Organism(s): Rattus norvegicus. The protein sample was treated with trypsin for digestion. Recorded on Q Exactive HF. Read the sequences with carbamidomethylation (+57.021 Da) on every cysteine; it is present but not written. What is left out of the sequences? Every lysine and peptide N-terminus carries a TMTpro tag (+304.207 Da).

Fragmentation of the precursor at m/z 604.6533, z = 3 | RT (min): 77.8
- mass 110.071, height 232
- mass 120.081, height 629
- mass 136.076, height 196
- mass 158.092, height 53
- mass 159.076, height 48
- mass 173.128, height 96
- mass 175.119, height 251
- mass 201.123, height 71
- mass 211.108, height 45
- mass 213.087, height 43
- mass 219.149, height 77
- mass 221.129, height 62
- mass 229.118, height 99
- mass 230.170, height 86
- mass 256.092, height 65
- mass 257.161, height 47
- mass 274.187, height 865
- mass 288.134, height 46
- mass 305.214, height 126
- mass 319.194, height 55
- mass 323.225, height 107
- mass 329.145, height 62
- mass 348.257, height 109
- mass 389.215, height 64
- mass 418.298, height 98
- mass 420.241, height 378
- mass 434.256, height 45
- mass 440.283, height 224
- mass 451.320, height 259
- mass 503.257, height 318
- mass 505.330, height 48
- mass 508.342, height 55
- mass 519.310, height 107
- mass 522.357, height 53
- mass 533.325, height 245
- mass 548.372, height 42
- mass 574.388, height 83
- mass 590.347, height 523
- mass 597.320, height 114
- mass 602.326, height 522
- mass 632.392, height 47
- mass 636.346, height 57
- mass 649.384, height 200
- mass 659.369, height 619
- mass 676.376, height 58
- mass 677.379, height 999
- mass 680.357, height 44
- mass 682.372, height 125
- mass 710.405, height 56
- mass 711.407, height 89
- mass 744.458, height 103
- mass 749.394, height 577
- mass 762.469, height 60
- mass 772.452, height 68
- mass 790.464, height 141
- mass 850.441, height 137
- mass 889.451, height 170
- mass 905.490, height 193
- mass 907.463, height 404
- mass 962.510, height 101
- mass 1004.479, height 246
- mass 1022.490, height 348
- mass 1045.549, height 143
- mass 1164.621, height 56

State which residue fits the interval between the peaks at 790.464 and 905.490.
Gap 115.026: asparagine (N) with deamidation, residue mass 115.027.

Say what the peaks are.
m/z 175.119: y1 +R
m/z 274.187: y2 +V
m/z 389.215: y3 +D
m/z 503.257: y4 +N
m/z 602.326: y5 +V
m/z 749.394: y6 +F
m/z 850.441: y7 +T
m/z 907.463: y8 +G
m/z 1022.490: y9 +N(+0.98)
m/z 420.241: b1 +D
m/z 533.325: b2 +L
m/z 590.347: b3 +G
m/z 677.379: b4 +S
m/z 790.464: b5 +L
m/z 905.490: b6 +N(+0.98)
m/z 962.510: b7 +G
m/z 158.092: y1-17
m/z 257.161: y2-17
m/z 889.451: y8-18
m/z 1004.479: y9-18
m/z 659.369: b4-18
m/z 772.452: b5-18
m/z 1045.549: b8-18
m/z 505.330: a2
m/z 649.384: a4
m/z 762.469: a5
m/z 159.076: internal GT
m/z 173.128: internal SL-28
m/z 201.123: internal SL
m/z 229.118: internal LN(+0.98)
m/z 329.145: internal VND
m/z 120.081: imm F
m/z 305.214: whole tag

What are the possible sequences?
DLGSLN(+0.98)GTFVNDVR
Certainty: very high

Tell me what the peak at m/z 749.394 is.
Identity of m/z 749.394: y6 - the last 6 residues (FVNDVR), charge 1+.

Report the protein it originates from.
Centrosomal protein 170 (Cep170, A0A0G2K315), residues 59 to 72 (shared; other genes: 1).

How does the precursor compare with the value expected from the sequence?
Using the theoretical m/z of 604.6535, one obtains an error of -0.3 ppm.